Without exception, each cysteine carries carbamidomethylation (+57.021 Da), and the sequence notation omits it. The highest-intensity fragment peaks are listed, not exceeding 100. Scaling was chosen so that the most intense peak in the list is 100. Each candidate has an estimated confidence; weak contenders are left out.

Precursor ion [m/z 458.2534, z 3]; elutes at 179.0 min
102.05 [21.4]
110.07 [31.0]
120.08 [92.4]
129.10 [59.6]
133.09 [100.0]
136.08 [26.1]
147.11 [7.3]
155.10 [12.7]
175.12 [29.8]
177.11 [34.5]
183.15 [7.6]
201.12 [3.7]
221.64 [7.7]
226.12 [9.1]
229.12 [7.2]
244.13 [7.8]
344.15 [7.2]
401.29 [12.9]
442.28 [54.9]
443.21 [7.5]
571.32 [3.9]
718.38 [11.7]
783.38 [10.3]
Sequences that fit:
  IDEVVVFEPLGR (confidence 0.90)
PTMs: none
Chemical formula: C63H101N15O19
Precursor error: -1.1 ppm
Bond coverage: 5 of 11
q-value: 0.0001
Order not shown by the fragments: I1-D2, E3-V6, P9-G11
Identified fragments: 102.05 [imm(E)], 120.08 [imm(F)], 175.12 [y1], 201.12 [a2], 221.64 [y4++], 229.12 [b2], 344.15 [int DEV], 442.28 [y4], 443.21 [int DEVV], 571.32 [y5], 718.38 [y6]

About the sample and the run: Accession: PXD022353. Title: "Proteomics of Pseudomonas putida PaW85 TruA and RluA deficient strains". Species: Pseudomonas putida KT2440. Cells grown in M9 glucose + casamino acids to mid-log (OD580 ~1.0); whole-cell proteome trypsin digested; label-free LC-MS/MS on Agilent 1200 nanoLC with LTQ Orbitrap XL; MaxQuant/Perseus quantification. Experimental condition: strain: PaW85 (KT2440 isogenic); material: whole cells; genotype: truA deletion; medium: M9 glucose + casamino acids; time: mid-log phase. Peptides were generated by digestion with trypsin. MS/MS acquired on LTQ Orbitrap XL.